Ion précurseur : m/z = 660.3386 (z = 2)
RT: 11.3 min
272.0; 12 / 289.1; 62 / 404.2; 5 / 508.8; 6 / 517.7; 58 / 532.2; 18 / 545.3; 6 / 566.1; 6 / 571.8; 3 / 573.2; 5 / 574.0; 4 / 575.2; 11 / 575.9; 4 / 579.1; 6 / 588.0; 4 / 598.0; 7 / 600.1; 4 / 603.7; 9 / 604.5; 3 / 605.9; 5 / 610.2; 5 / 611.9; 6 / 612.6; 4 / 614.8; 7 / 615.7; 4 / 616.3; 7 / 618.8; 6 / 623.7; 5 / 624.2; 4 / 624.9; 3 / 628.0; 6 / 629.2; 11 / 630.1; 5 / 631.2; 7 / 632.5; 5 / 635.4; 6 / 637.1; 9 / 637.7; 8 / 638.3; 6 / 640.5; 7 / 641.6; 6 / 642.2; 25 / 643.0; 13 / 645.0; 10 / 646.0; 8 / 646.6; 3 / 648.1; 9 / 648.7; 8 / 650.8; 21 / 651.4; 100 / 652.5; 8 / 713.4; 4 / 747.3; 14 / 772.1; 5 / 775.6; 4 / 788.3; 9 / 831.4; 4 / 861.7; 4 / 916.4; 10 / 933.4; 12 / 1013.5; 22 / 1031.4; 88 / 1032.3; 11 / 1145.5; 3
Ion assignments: 289.1 = y2 +NR | 404.2 = y3 +D | 532.2 = y4 +K | 747.3 = y6 +SK | 933.4 = y7 +W | 517.7 = y8^2 +T | 575.2 = y9^2 +D | 603.7 = y10^2 +G | 573.2 = b5 | 788.3 = b7 +SK | 916.4 = b8 +K | 1031.4 = b9 +D | 1145.5 = b10 +N | 272.0 = y2-NH3 | 642.2 = b6-H2O | 1013.5 = b9-H2O | 651.4 = p-H2O^2 | 1032.3 = b9 M+1
Candidates, best first:
* IGDTWSKKDNR	0.99
Mods: none
Calculated mass: 1318.6630 Da
Precursor error: -0.2 ppm
Share of listed intensity explained: 62%
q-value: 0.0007
Protein: Fibronectin (FN1, P02751)
Location: 242-252
Taxon: Homo sapiens
Precursor neutral mass: 1318.663 Da
Order not shown by the fragments: S6-K7

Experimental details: Sample from Homo sapiens. The study asks which serum proteins travel with IgA1 in circulating immune complexes in IgA nephropathy. Serum IgA1 from patients and healthy controls was purified and separated by size exclusion chromatography into three molecular forms: immune complexes, polymeric IgA1 and monomeric IgA1. Each form was proteolytically digested and its proteome profiled by LC-MS. Peptides were produced with trypsin as the protease. Instrument: LTQ Orbitrap Velos. Fragment tolerance: 0.5 m/z.